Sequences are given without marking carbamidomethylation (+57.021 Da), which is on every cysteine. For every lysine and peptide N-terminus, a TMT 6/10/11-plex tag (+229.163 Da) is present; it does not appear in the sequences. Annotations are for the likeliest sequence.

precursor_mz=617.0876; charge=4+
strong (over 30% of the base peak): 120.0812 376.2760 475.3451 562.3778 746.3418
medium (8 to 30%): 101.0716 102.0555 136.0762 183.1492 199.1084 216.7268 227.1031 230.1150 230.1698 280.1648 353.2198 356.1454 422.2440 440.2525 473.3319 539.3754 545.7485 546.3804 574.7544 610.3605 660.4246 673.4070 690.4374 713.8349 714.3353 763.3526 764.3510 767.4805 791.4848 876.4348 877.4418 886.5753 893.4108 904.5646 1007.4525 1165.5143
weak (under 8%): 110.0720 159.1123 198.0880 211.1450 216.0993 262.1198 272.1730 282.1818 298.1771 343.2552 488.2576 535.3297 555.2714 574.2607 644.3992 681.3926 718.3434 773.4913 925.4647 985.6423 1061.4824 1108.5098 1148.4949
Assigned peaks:
101.0716 → immonium Q
102.0555 → immonium E
120.0812 → immonium F
183.1492 → int(PL-CO)
198.0880 → int(NT-H2O)
211.1450 → int(PL)
216.0993 → int(NT)
230.1150 → int(TQ)
230.1698 → intact tag
262.1198 → int(FN)
280.1648 → int(PLS-H2O)
298.1771 → int(PLS)
376.2760 → y1
475.3451 → y2
488.2576 → b2
562.3778 → y3
673.4070 → y4-NH3
690.4374 → y4
718.3434 → a4
746.3418 → b4
791.4848 → y5
893.4108 → b5
904.5646 → y6
1007.4525 → b6
1108.5098 → b7
1148.4949 → b8-NH3
1165.5143 → b8
ID: EEEEFNTGPLSVLTQSVK [0.99]
PTMs: only the fixed ones
Chemical formula: C103[13C]8H179N23[15N]2O37
Calculated monoisotopic mass: 2464.3103 Da
Precursor error: +4.5 ppm
Intensity explained: 58%
Bonds covered: 12 of 17
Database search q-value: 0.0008
Protein: snRNP core protein D2 (Snrpd2, A0ABK0LAP5)

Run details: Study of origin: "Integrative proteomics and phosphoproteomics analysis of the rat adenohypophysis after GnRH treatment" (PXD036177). Biological source: Rattus norvegicus. The proteins underwent trypsin digestion. These are HCD spectra acquired on Q Exactive HF.